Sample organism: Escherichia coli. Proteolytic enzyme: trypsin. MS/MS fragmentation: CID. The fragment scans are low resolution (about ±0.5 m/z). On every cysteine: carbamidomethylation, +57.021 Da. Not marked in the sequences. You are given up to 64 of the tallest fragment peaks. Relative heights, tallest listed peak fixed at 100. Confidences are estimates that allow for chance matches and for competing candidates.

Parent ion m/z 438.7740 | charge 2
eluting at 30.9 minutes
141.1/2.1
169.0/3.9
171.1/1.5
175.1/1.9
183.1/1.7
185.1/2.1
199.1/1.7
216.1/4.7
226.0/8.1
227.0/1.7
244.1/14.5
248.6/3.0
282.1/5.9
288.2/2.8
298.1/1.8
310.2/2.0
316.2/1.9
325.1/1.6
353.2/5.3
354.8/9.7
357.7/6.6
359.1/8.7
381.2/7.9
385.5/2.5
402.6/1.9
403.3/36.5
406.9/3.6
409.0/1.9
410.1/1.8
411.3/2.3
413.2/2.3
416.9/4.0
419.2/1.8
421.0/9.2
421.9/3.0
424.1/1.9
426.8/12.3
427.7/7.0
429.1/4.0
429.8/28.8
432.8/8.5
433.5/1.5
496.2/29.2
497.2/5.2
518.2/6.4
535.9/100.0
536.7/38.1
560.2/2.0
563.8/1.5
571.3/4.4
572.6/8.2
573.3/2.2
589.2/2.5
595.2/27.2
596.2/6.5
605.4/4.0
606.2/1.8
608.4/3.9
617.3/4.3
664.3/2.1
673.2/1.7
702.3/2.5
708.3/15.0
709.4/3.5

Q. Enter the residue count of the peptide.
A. Residues: 8.

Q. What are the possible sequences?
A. APIVHALR (confident)

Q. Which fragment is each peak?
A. {"b2": 169.0, "y4(2+)": 248.6, "b3": 282.1, "y2": 288.2, "a4": 353.2, "y6(2+)": 354.8, "y3": 359.1, "b4": 381.2, "y7(2+)": 403.3, "parent-H2O(2+)": 429.8, "y4": 496.2, "y4 iso1": 497.2, "b5": 518.2, "b6-H2O": 571.3, "b6": 589.2, "y5": 595.2, "y5 iso1": 596.2, "b7": 702.3, "y6": 708.3, "y6 iso1": 709.4}